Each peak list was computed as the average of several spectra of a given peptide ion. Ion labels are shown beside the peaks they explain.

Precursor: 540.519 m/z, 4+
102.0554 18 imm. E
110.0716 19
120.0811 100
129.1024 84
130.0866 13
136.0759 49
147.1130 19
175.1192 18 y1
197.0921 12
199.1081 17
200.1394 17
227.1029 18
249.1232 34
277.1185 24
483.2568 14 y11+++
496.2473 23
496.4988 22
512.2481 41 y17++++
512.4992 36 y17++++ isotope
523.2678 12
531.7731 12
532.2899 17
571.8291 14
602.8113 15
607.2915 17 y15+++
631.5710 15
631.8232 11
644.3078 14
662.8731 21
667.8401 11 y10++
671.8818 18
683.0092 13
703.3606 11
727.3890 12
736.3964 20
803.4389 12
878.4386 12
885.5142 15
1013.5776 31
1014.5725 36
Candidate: LPEAGEDLELKM[Oxidation]GENWRR
ID confidence: low, 60%
Other contenders: none of these (low, 40%)

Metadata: The sample is from Escherichia coli. The data were collected using HCD fragmentation.